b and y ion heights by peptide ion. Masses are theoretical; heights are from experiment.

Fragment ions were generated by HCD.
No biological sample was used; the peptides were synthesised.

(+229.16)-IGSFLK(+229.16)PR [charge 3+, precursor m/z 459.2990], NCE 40
175.119 (0.90) (y1) | 272.172 (0.90) (y2) | 315.218 (0.07) (y3 2+) | 343.254 (0.39) (b1) | 371.760 (0.08) (y4 2+)
400.276 (0.32) (b2) | 445.295 (0.08) (y5 2+) | 487.308 (1.00) (b3) | 488.811 (0.08) (y6 2+) | 517.321 (0.60) (y7 2+)
552.863 (0.68) (b6 2+) | 629.430 (0.10) (y3) | 634.376 (0.82) (b4) | 742.514 (0.11) (y4) | 747.460 (0.30) (b5)
889.582 (0.08) (y5) | 976.614 (0.07) (y6) | 1033.636 (0.49) (y7)

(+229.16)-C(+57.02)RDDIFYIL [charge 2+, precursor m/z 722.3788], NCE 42
132.102 (0.01) (y1) | 245.186 (0.04) (y2) | 388.682 (1.00) (b4 2+) | 390.201 (0.02) (b1) | 445.224 (0.18) (b5 2+)
518.758 (0.29) (b6 2+) | 546.302 (0.02) (b2) | 600.289 (0.10) (b7 2+) | 661.329 (0.03) (b3) | 776.356 (0.20) (b4)
889.440 (0.09) (b5) | 1036.508 (0.11) (b6) | 1199.572 (0.04) (b7)

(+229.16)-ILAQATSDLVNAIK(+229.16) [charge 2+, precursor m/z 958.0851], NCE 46
343.254 (1.00) (b1) | 376.276 (0.49) (y1) | 456.338 (0.67) (b2) | 489.360 (0.17) (y2) | 527.375 (0.45) (b3)
560.397 (0.12) (y3) | 655.434 (0.35) (b4) | 674.440 (0.11) (y4) | 726.471 (0.15) (b5) | 773.508 (0.04) (y5)
827.519 (0.05) (b6) | 886.592 (0.03) (y6) | 914.551 (0.01) (b7) | 1029.578 (0.18) (b8) | 1142.662 (0.03) (b9)

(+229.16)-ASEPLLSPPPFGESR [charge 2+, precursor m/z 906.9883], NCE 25
175.119 (0.07) (y1) | 262.151 (0.26) (y2) | 301.207 (0.23) (b1) | 388.239 (0.12) (b2) | 391.194 (0.01) (y3)
443.725 (0.01) (y8 2+) | 448.215 (0.03) (y4) | 517.282 (1.00) (b3) | 614.335 (0.04) (b4) | 648.851 (0.03) (y12 2+)
692.336 (0.03) (y6) | 727.419 (0.18) (b5) | 789.389 (0.08) (y7) | 840.503 (0.45) (b6) | 886.442 (0.82) (y8)
927.535 (0.73) (b7) | 973.474 (0.41) (y9) | 1024.588 (0.02) (b8) | 1086.558 (0.10) (y10) | 1121.640 (0.01) (b9)
1296.695 (0.57) (y12) | 1365.762 (0.02) (b11) | 1425.737 (0.05) (y13) | 1512.769 (0.10) (y14) | 1551.826 (0.06) (b13)
1638.858 (0.02) (b14)

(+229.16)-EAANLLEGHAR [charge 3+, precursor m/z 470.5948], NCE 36
175.119 (0.11) (y1) | 192.111 (0.03) (y3 2+) | 220.622 (0.03) (y4 2+) | 246.156 (0.06) (y2) | 285.143 (0.01) (y5 2+)
341.685 (0.01) (y6 2+) | 359.213 (0.06) (b1) | 383.215 (0.04) (y3) | 430.250 (0.23) (b2) | 440.236 (0.35) (y4)
501.287 (0.33) (b3) | 569.279 (0.57) (y5) | 615.330 (1.00) (b4) | 682.363 (0.25) (y6) | 728.414 (0.27) (b5)
795.447 (0.03) (y7) | 841.498 (0.02) (b6)

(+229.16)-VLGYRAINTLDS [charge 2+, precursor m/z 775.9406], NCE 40
106.050 (0.04) (y1) | 221.077 (0.12) (y2) | 329.239 (1.00) (b1) | 442.323 (0.36) (b2) | 445.276 (0.11) (b6 2+)
499.344 (0.36) (b3) | 501.819 (0.06) (b7 2+) | 558.840 (0.20) (b8 2+) | 609.364 (0.21) (b9 2+) | 662.407 (0.22) (b4)
665.906 (0.10) (b10 2+) | 723.419 (0.43) (b11 2+) | 818.509 (0.04) (b5) | 1002.630 (0.02) (b7) | 1052.537 (0.02) (y9)
1109.559 (0.09) (y10) | 1116.673 (0.03) (b8) | 1217.720 (0.05) (b9) | 1222.643 (0.15) (y11)

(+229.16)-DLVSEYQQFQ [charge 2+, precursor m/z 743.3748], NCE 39
147.076 (0.69) (y1) | 294.145 (0.32) (y2) | 345.197 (0.39) (b1) | 458.281 (0.53) (b2) | 557.350 (0.58) (b3)
644.382 (0.37) (b4) | 773.424 (1.00) (b5) | 936.488 (0.30) (b6) | 1064.546 (0.16) (b7) | 1192.605 (0.04) (b8)

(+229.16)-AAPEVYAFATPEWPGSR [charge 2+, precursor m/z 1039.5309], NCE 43
175.119 (0.14) (y1) | 262.151 (0.03) (y2) | 301.207 (1.00) (b1) | 319.172 (0.02) (y3) | 372.244 (0.58) (b2)
416.225 (0.30) (y4) | 469.297 (0.04) (b3) | 598.340 (0.33) (b4) | 602.305 (0.33) (y5) | 697.408 (0.23) (b5)
828.400 (0.13) (y7) | 860.472 (0.12) (b6) | 929.448 (0.02) (y8) | 931.509 (0.12) (b7) | 1000.485 (0.03) (y9)
1078.577 (0.04) (b8) | 1147.553 (0.04) (y10) | 1149.614 (0.03) (b9) | 1218.590 (0.04) (y11) | 1250.662 (0.01) (b10)
1381.654 (0.04) (y12) | 1480.722 (0.03) (y13) | 1706.817 (0.03) (y15)

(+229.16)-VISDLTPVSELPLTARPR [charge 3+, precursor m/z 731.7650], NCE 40
175.119 (0.07) (y1) | 272.172 (0.12) (y2) | 300.682 (0.01) (y5 2+) | 329.239 (0.25) (b1) | 405.751 (0.30) (y7 2+)
428.273 (0.01) (y3) | 442.323 (0.15) (b2) | 462.293 (0.10) (y8 2+) | 499.310 (0.03) (y4) | 526.814 (0.01) (y9 2+)
529.355 (0.08) (b3) | 570.330 (0.04) (y10 2+) | 600.358 (0.08) (y5) | 644.382 (1.00) (b4) | 668.391 (0.14) (y12 2+)
713.442 (0.08) (y6) | 718.915 (0.02) (y13 2+) | 757.466 (0.52) (b5) | 775.457 (0.07) (y14 2+) | 810.494 (0.51) (y7)
858.513 (0.80) (b6) | 876.486 (0.02) (y16 2+) | 923.578 (0.09) (y8) | 933.028 (0.03) (y17 2+) | 955.566 (0.01) (b7)
1010.088 (0.01) (b17 2+) | 1052.621 (0.04) (y9) | 1054.635 (0.04) (b8) | 1139.653 (0.12) (y10) | 1141.667 (0.04) (b9)
1238.722 (0.03) (y11) | 1270.709 (0.05) (b10) | 1335.774 (0.11) (y12)

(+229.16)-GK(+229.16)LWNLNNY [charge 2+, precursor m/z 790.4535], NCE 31
182.081 (0.02) (y1) | 287.192 (0.02) (b1) | 296.124 (0.07) (y2) | 410.167 (0.04) (y3) | 472.310 (0.19) (b4 2+)
529.332 (0.85) (b5 2+) | 585.874 (0.54) (b6 2+) | 637.294 (0.01) (y5) | 642.895 (1.00) (b7 2+) | 644.450 (0.11) (b2)
699.917 (0.98) (b8 2+) | 757.534 (0.15) (b3) | 823.373 (0.02) (y6) | 943.613 (0.10) (b4) | 1057.656 (0.21) (b5)
1170.740 (0.11) (b6) | 1284.783 (0.08) (b7) | 1293.715 (0.01) (y8)